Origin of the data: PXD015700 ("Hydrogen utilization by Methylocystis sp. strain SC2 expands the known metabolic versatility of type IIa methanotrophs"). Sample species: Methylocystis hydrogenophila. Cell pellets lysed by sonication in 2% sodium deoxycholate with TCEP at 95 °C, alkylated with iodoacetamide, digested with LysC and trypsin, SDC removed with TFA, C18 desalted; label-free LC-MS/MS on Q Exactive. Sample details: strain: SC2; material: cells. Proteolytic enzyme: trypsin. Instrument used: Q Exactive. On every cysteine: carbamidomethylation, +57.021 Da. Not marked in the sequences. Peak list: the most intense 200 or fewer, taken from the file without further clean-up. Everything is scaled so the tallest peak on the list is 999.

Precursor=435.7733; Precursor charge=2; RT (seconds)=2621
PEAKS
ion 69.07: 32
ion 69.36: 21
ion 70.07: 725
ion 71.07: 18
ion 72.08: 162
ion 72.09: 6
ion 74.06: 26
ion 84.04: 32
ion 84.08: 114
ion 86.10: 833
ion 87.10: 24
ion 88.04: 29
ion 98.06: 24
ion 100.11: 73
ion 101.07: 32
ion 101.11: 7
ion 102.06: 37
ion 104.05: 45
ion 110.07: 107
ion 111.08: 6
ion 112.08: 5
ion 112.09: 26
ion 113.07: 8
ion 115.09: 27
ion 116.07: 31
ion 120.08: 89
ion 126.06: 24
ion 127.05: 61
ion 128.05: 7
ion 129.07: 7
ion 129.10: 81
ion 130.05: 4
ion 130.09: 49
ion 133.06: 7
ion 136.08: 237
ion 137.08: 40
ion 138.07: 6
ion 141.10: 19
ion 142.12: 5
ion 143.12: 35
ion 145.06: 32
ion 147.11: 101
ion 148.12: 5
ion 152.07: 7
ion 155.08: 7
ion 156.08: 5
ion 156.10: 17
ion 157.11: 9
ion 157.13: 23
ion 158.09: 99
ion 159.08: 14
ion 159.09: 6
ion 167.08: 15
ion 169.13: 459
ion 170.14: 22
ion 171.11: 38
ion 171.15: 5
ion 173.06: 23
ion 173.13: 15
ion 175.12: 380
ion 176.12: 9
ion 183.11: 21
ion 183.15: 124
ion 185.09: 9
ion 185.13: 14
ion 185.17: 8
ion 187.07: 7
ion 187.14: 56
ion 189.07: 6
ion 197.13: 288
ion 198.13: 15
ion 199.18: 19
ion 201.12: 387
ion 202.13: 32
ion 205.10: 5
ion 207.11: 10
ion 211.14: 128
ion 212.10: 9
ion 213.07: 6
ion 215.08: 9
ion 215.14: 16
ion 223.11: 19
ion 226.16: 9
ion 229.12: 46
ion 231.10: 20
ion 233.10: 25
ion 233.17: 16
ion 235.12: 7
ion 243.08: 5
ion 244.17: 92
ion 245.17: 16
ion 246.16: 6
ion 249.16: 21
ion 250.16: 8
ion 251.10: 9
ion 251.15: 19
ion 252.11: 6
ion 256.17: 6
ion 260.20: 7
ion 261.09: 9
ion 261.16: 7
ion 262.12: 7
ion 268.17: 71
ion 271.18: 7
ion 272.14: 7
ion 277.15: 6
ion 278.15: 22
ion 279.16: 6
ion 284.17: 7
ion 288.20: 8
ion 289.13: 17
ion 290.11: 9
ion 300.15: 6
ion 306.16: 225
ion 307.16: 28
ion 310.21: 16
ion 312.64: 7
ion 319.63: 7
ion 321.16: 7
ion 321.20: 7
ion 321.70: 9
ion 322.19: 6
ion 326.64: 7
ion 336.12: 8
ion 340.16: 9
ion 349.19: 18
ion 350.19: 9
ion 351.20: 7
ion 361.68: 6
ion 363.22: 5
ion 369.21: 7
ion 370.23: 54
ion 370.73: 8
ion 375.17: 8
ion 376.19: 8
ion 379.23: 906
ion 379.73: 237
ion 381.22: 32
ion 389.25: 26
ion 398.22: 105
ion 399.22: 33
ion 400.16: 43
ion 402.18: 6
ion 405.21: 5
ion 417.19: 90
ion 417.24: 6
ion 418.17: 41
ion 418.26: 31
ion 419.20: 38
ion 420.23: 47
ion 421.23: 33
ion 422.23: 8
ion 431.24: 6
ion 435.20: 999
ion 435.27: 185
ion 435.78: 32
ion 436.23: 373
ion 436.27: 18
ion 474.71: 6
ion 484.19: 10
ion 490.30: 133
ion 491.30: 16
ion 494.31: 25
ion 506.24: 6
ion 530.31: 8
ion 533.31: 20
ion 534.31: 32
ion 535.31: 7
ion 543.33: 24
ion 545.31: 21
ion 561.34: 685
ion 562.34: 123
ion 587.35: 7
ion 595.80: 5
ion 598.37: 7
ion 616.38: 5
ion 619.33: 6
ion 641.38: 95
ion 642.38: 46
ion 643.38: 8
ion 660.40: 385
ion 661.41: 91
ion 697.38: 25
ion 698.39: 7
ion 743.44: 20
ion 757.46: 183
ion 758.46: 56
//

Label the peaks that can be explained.
70.07 = P immonium, 71.07 = P immonium iso1, 72.08 = V immonium, 74.06 = T immonium, 86.10 = L/I immonium, 87.10 = L/I immonium iso1, 112.09 = R-NH3 immonium, 143.12 = internal VA-CO, 157.11 = y_1-H2O, 158.09 = y_1-NH3, 169.13 = internal PV-CO, 170.14 = internal PV-CO iso1, 171.11 = internal VA, 175.12 = y_1, 176.12 = y_1 iso1, 183.15 = a_2, 187.14 = internal TL-CO, 197.13 = internal PV, 198.13 = internal PV iso1, 211.14 = b_2, 215.14 = internal TL, 268.17 = internal PVA, 271.18 = y_2-NH3, 288.20 = y_2, 310.21 = b_3, 321.70 = y_6-H2O++, 369.21 = internal PVAT, 370.23 = y_7-H2O++, 370.73 = y_7-H2O++ iso1, 379.23 = y_7++, 379.73 = y_7++ iso1, 389.25 = y_3, 435.78 = prec++, 490.30 = y_4, 491.30 = y_4 iso1, 543.33 = y_5-H2O, 561.34 = y_5, 562.34 = y_5 iso1, 660.40 = y_6, 661.41 = y_6 iso1, 757.46 = y_7, 758.46 = y_7 iso1

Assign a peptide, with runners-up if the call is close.
IPVATTLR
Confidence: almost certain
Probably mixed in: DIFLHPK (2+, m/z 435.25): 147.11 = y_1, 229.12 = b_2, 244.17 = y_2, 376.19 = b_3, 381.22 = y_3, 494.31 = y_4, 641.38 = y_5